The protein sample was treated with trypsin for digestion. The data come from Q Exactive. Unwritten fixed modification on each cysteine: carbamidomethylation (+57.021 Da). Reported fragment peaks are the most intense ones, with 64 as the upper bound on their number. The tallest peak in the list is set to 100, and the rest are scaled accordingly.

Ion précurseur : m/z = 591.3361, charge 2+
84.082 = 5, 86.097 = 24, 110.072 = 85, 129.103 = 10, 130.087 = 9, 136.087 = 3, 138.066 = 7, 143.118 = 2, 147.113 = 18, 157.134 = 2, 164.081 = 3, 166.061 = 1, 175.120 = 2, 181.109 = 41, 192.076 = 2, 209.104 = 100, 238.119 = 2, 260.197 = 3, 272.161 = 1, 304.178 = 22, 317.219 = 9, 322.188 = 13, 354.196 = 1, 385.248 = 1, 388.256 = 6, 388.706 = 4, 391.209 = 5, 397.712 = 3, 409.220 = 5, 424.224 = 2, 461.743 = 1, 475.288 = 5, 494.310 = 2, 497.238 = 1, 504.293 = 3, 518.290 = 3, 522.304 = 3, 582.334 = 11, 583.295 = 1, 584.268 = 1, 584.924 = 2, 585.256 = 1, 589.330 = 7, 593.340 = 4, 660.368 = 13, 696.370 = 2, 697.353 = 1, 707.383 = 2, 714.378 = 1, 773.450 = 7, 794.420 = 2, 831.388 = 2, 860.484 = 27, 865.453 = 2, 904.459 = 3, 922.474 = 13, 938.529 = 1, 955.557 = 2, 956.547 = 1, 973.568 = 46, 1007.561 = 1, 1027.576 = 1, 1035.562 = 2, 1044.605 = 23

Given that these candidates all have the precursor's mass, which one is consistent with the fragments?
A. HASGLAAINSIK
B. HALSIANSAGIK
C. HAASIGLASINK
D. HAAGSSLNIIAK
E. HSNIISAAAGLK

Option B, HALSIANSAGIK. Matched fragment ions of the b and y series: 9 for A, 24 for B, 6 for C, 6 for D and 12 for E.

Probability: 0.99
Fragment ions:
147.11	y1
260.20	y2
317.22	y3
388.26	y4
475.29	y5
589.33	y6
660.37	y7
773.45	y8
860.48	y9
973.57	y10
1044.61	y11
209.10	b2
322.19	b3
409.22	b4
522.30	b5
593.34	b6
707.38	b7
354.20	b7^2
794.42	b8
397.71	b8^2
865.45	b9
922.47	b10
461.74	b10^2
1035.56	b11
129.10	y1-H2O
130.09	y1-NH3
955.56	y10-H2O
956.55	y10-NH3
1027.58	y11-NH3
304.18	b3-H2O
391.21	b4-H2O
504.29	b5-H2O
388.71	b8-H2O^2
424.22	b9-H2O^2
904.46	b10-H2O
181.11	a2
494.31	a5
1007.56	a11
582.33	parent-H2O^2
272.16	internal ALS
385.25	internal ALSI
84.08	K-NH3 immonium
86.10	L/I immonium
110.07	H immonium